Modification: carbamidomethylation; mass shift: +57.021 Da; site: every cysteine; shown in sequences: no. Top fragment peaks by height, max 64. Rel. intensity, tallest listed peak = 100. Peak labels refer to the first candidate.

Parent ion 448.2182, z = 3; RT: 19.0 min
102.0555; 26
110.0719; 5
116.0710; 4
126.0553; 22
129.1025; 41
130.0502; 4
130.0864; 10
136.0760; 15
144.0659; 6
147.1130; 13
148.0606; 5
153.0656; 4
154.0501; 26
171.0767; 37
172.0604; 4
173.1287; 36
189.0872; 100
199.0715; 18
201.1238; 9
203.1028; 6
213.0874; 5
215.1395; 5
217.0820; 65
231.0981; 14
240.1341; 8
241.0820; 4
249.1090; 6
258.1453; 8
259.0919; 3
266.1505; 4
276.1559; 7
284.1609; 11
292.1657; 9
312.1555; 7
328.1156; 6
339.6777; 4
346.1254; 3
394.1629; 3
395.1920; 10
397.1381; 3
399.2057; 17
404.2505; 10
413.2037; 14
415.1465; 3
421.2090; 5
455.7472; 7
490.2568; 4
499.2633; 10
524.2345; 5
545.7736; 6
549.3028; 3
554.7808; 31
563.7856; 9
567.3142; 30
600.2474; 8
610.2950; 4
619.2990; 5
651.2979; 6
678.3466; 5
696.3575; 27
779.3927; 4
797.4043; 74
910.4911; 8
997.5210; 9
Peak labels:
| m/z | ion |
|---|---|
| 147.1130 | y1 +K |
| 276.1559 | y2 +Q[Deamidated] |
| 404.2505 | y3 +K |
| 567.3142 | y4 +Y |
| 284.1609 | y4++ |
| 696.3575 | y5 +E |
| 797.4043 | y6 +T |
| 399.2057 | y6++ |
| 910.4911 | y7 +I |
| 455.7472 | y7++ |
| 997.5210 | y8 +S |
| 499.2633 | y8++ |
| 563.7856 | y9++ +E |
| 217.0820 | b2 +SE |
| 346.1254 | b3 +E |
| 129.1025 | y1-H2O |
| 130.0864 | y1-NH3 |
| 258.1453 | y2-H2O |
| 549.3028 | y4-H2O |
| 678.3466 | y5-H2O |
| 339.6777 | y5-H2O++ |
| 779.3927 | y6-H2O |
| 490.2568 | y8-H2O++ |
| 554.7808 | y9-H2O++ |
| 619.2990 | y10-H2O++ |
| 199.0715 | b2-H2O |
| 328.1156 | b3-H2O |
| 415.1465 | b4-H2O |
| 189.0872 | a2 |
| 173.1287 | int. SI-CO |
| 201.1238 | int. SI |
| 203.1028 | int. TE-CO |
| 213.0874 | int. TE-H2O |
| 215.1395 | int. IT |
| 231.0981 | int. TE |
| 241.0820 | int. EE-H2O |
| 259.0919 | int. EE |
| 292.1657 | int. YK |
| 394.1629 | int. TEY |
| 421.2090 | int. EYK |
| 102.0555 | imm. E |
| 136.0760 | imm. Y |
Sequence: SEESITEYKQ[Deamidated]K [near certain]
Calculated mass: 1341.6300 Da | Precursor mass error: +2.1 ppm | Cleavages seen: 9 of 10 | Observed mass: 1341.633 Da

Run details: The sample was taken from Homo sapiens. The study asks whether peptides from dietary cow's milk proteins pass into human breast milk. Breast milk from mothers drinking a cup of bovine milk daily was compared, in blinded assays, with milk from mothers on a strict dairy-free diet, using LC-MS/MS peptide identification alongside Western blot and ELISA. Conditions of this sample: material: breast milk. Fragment ions were generated by HCD.